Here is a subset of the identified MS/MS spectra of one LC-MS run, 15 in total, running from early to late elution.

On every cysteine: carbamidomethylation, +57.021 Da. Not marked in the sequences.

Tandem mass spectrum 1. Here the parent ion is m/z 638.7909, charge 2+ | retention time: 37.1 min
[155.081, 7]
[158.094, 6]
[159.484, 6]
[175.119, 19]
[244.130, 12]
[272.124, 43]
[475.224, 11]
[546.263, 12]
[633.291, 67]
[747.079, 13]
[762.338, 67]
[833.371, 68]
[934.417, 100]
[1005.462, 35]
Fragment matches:
y1: 175.119
y4: 475.224
y5: 546.263
y6: 633.291
y7: 762.338
y8: 833.371
y9: 934.417
y10: 1005.462
b3: 272.124
y1-NH3: 158.094
a3: 244.130
Possible identities:
1. GDVATAESANADR | 99%
Elemental formula: C49H81N17O23
Intensity explained: 94%
Residues the ladder does not order: G1-V3, N10-D12

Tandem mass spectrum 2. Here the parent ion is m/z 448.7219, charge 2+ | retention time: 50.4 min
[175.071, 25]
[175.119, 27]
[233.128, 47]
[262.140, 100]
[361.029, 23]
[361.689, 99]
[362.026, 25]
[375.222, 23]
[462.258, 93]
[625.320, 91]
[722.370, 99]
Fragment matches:
y2: 262.140
y3: 375.222
y4: 462.258
y5: 625.320
y6: 722.370
y6++: 361.689
b2: 175.071
Possible identities:
1. SSPYSIDK | 99%
Elemental formula: C39H61N9O15
Intensity explained: 81%
Residues the ladder does not order: D7-K8

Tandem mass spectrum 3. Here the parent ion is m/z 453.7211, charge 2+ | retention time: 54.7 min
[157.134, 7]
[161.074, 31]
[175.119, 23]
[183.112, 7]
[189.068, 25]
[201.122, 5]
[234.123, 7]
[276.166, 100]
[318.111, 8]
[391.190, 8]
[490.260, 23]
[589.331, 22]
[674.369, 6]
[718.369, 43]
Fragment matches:
y1: 175.119
y2: 276.166
y3: 391.190
y4: 490.260
y5: 589.331
y6: 718.369
b2: 189.068
b3: 318.111
a2: 161.074
Possible identities:
1. GMEVVDTR | 99%
Elemental formula: C36H63N11O14S
Intensity explained: 90%
Residues the ladder does not order: G1-M2

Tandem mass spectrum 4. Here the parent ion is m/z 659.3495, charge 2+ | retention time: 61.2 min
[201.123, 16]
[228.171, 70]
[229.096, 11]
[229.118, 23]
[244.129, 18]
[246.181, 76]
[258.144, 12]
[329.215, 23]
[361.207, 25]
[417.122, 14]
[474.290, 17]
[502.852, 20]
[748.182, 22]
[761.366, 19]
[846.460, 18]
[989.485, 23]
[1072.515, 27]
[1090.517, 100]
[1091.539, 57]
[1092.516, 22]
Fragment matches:
y2: 246.181
y3: 361.207
y4: 474.290
y7: 761.366
y9: 989.485
y10: 1090.517
b2: 228.171
b3: 329.215
b10: 1072.515
internal TV: 201.123
internal VE: 229.118
internal EGDD: 417.122
Possible identities:
1. VKTVEGDDIDVK | 99%
Elemental formula: C56H96N14O22
Intensity explained: 71%
Residues the ladder does not order: V1-K2, V4-E5, G6-D8, V11-K12

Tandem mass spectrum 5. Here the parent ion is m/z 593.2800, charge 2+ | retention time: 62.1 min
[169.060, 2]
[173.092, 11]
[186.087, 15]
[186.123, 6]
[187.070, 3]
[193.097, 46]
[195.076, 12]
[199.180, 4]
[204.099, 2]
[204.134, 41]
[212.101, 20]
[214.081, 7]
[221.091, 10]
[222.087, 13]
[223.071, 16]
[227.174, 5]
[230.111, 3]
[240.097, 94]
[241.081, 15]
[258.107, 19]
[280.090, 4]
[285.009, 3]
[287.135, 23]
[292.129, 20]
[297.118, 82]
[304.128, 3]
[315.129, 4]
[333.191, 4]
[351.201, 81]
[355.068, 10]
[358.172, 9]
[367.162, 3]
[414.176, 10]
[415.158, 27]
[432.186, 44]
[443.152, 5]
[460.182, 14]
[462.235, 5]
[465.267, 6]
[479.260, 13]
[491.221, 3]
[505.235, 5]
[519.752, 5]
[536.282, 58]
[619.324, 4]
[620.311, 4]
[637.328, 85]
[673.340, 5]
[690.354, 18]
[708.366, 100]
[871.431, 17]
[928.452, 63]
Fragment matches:
y2: 204.134
y3: 351.201
y4: 479.260
y5: 536.282
y6: 637.328
y7: 708.366
y8: 871.431
y9: 928.452
b2: 258.107
b3: 315.129
y2-H2O: 186.123
y3-H2O: 333.191
y4-NH3: 462.235
y6-H2O: 619.324
y7-H2O: 690.354
y10-H2O++: 519.752
b2-H2O: 240.097
b2-NH3: 241.081
b3-H2O: 297.118
b4-H2O: 460.182
a2: 230.111
a3: 287.135
internal AT: 173.092
internal QG: 186.087
internal GY-CO: 193.097
internal GY: 221.091
internal GYA: 292.129
internal ATGQ: 358.172
Possible identities:
1. EQGYATGQFGK | 99%
Elemental formula: C52H76N14O18
Intensity explained: 80%
Residues the ladder does not order: E1-Q2, G10-K11

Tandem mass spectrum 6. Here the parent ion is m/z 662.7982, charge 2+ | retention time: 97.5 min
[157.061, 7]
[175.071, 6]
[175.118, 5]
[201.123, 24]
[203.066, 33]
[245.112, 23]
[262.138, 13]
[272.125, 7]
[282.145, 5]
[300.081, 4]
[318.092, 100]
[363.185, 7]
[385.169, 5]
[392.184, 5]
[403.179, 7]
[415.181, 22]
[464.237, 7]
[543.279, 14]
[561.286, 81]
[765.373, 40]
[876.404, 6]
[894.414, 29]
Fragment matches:
y2: 262.138
y3: 363.185
y4: 464.237
y5: 561.286
y7: 765.373
y8: 894.414
b2: 203.066
b3: 318.092
y2-NH3: 245.112
y5-H2O: 543.279
y8-H2O: 876.404
b3-H2O: 300.081
a2: 175.071
internal DLEG: 415.181
Possible identities:
1. SDDLEGFPTTDK | 99%
Elemental formula: C56H85N13O24
Intensity explained: 86%
Residues the ladder does not order: S1-D2, G6-F7, D11-K12

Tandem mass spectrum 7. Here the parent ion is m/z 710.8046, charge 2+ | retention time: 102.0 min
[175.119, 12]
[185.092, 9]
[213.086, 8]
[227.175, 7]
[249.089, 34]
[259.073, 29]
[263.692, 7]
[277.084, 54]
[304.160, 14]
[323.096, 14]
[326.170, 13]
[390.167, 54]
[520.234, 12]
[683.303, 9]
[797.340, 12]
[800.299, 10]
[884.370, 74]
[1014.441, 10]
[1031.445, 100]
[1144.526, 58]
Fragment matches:
y1: 175.119
y2: 304.160
y4: 520.234
y5: 683.303
y6: 797.340
y7: 884.370
y8: 1031.445
y9: 1144.526
b2: 277.084
b3: 390.167
b2-CH4SO: 213.086
b2-H2O: 259.073
b3-CH4SO: 326.170
a2: 249.089
Possible identities:
1. M(+15.99)ELFSNYSEER | 99%
Elemental formula: C60H89N15O23S
Intensity explained: 89%
Residues the ladder does not order: M1-E2, S8-E9

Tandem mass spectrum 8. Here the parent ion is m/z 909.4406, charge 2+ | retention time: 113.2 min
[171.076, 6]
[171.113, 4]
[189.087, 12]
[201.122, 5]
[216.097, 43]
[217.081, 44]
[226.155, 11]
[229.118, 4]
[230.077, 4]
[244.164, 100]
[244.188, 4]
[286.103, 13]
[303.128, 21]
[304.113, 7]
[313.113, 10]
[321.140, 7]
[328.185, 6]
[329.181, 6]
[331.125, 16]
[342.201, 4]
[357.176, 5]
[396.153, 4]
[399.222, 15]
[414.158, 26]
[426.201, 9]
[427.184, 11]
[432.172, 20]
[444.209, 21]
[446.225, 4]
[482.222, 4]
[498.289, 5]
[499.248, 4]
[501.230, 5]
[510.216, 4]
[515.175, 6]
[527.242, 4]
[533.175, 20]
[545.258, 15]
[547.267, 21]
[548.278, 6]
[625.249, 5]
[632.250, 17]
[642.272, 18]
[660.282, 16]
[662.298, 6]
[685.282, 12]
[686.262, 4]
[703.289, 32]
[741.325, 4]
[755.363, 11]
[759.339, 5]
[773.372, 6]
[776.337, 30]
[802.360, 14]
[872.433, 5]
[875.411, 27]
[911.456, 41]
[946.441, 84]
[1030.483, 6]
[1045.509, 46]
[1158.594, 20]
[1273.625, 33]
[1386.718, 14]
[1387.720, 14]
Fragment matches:
y2: 244.164
y4: 446.225
y5: 547.267
y6: 662.298
y7: 776.337
y8: 875.411
y9: 946.441
y10: 1045.509
y11: 1158.594
y12: 1273.625
y13: 1386.718
b2: 217.081
b3: 304.113
b4: 432.172
b5: 545.258
b6: 660.282
b7: 773.372
b8: 872.433
y2-H2O: 226.155
b3-H2O: 286.103
b4-H2O: 414.158
b5-H2O: 527.242
b6-H2O: 642.272
b7-H2O: 755.363
a2: 189.087
internal VA: 171.113
internal LD-CO: 201.122
internal SQ: 216.097
internal LD: 229.118
internal ND: 230.077
internal DSQ-H2O: 313.113
internal DLV: 328.185
internal SQL: 329.181
internal DSQ: 331.125
internal LDL: 342.201
internal QLD: 357.176
internal DLVA: 399.222
internal DSQL: 444.209
y13 13C: 1387.720
Possible identities:
1. TDSQLDLVAVNDTSDPK | 99%
Elemental formula: C75H124N20O32
Intensity explained: 75%
Residues the ladder does not order: T1-D2, S14-D15, P16-K17

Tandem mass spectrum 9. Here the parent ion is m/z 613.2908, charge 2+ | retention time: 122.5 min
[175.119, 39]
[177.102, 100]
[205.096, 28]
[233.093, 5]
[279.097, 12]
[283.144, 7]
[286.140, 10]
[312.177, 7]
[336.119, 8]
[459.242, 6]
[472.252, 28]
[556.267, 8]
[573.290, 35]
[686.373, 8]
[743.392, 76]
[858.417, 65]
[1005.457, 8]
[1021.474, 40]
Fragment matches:
y1: 175.119
y2: 312.177
y3: 459.242
y4: 573.290
y5: 686.373
y6: 743.392
y7: 858.417
y8: 1021.474
b2: 205.096
y4-NH3: 556.267
a2: 177.102
internal YD: 279.097
internal DGL: 286.140
internal YDG: 336.119
Possible identities:
1. GFYDGLNFHR | 99%
Elemental formula: C57H76N16O15
Intensity explained: 90%
Residues the ladder does not order: G1-F2

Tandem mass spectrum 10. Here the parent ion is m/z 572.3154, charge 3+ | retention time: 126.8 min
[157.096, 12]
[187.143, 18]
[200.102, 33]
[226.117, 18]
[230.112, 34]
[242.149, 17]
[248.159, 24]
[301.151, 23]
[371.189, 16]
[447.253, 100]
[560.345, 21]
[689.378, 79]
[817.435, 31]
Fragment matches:
y2: 248.159
y4: 447.253
y6: 689.378
y7: 817.435
b2: 157.096
b3-H2O: 226.117
internal QA: 200.102
internal TQ: 230.112
internal QL: 242.149
internal TQA: 301.151
internal LQE: 371.189
Possible identities:
1. VGSITQAQLQEIAQTK | 90%
Elemental formula: C73H127N21O26
Intensity explained: 91%
Residues the ladder does not order: V1-G2, S3-L9, E11-I12, A13-Q14, T15-K16

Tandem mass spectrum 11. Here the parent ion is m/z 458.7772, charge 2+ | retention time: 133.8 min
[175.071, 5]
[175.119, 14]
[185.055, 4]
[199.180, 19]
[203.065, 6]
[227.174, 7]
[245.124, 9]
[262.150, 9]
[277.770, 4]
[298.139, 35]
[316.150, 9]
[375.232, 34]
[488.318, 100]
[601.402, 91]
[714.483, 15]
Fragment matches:
y1: 175.119
y2: 262.150
y3: 375.232
y4: 488.318
y5: 601.402
y6: 714.483
b2: 203.065
b3: 316.150
y2-NH3: 245.124
b2-H2O: 185.055
b3-H2O: 298.139
a2: 175.071
internal LL-CO: 199.180
internal LL: 227.174
Possible identities:
1. DSLLLLSR | 99%
Elemental formula: C40H73N11O13
Intensity explained: 99%
Residues the ladder does not order: D1-S2

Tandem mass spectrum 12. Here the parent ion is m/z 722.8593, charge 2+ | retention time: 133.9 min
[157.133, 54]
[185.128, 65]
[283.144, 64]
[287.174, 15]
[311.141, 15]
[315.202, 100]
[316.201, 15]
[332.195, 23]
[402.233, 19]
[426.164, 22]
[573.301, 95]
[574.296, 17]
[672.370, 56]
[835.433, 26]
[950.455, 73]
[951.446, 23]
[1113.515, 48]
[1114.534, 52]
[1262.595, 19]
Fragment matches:
y3: 315.202
y4: 402.233
y6: 573.301
y7: 672.370
y8: 835.433
y9: 950.455
y10: 1113.515
b2: 185.128
b3: 332.195
a2: 157.133
internal FY-CO: 283.144
internal FY: 311.141
internal FYD: 426.164
Possible identities:
1. LAFYDYVGNSPAK | 99%
Elemental formula: C68H97N15O20
Intensity explained: 82%
Residues the ladder does not order: L1-A2, G8-N9, P11-K13

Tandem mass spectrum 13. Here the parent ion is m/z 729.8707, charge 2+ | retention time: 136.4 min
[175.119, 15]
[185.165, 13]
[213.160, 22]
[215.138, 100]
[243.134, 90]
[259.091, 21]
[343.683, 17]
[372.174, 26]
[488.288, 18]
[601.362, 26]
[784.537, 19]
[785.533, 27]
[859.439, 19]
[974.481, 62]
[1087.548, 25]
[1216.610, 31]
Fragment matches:
y1: 175.119
y4: 488.288
y5: 601.362
y7: 859.439
y8: 974.481
y9: 1087.548
y10: 1216.610
b2: 243.134
b3: 372.174
a2: 215.138
internal EE: 259.091
Possible identities:
1. LEELDEELAIER | 99%
Elemental formula: C62H103N15O25
Intensity explained: 82%
Residues the ladder does not order: L1-E2, A9-E11

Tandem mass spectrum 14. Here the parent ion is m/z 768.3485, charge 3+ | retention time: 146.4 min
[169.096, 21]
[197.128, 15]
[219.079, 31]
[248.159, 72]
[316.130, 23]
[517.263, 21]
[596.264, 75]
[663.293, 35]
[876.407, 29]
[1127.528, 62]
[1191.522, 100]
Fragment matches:
y2: 248.159
y6: 663.293
y8: 876.407
y11: 1191.522
y11++: 596.264
b2: 219.079
y11-CH4SO: 1127.528
internal PA: 169.096
internal PAM(+15.99): 316.130
Possible identities:
1. AM(+15.99)FNDGVLTFPAM(+15.99)NVNDADTK | 90%
Elemental formula: C98H151N25O35S2
Intensity explained: 93%
Residues the ladder does not order: A1-M2, F3-F10, P11-M13, N14-V15, N16-D19, T20-K21

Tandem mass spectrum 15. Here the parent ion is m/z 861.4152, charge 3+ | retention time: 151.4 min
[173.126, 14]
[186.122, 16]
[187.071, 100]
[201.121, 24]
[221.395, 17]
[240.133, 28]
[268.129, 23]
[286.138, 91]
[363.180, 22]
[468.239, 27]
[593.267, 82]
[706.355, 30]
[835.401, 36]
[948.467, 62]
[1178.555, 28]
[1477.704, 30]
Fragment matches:
y3: 363.180
y5: 593.267
y6: 706.355
y7: 835.401
y8: 948.467
y10: 1178.555
b2: 187.071
b3: 286.138
b3-H2O: 268.129
b5-H2O: 468.239
internal IS-CO: 173.126
internal GK: 186.122
internal IS: 201.121
Possible identities:
1. EGVISLEEGKSM(+15.99)QTELEITEGMR | 90%
Elemental formula: C106H180N28O42S2
Intensity explained: 88%
Residues the ladder does not order: E1-G2, I4-Q13, T14-E15, T19-E20, G21-R23

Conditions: Field populations of the nitrogen-fixing cyanobacterium Trichodesmium were sampled over a diel cycle in the subtropical Atlantic to follow day-night oscillations of the proteome. Colonies were collected in biological triplicate at several time points, and the study asks how photosynthesis and nitrogen fixation can occur together during the day. Hand-picked colonies rinsed in filtered seawater, collected on 0.2 µm filters and flash frozen; SDS protein extraction, tube-gel trypsin digestion; 4 h C18 nanoLC gradient on a Q Exactive HF, MS1 m/z 380-1280, data-dependent acquisition. Enzyme: trypsin. Which instrument? Q Exactive HF.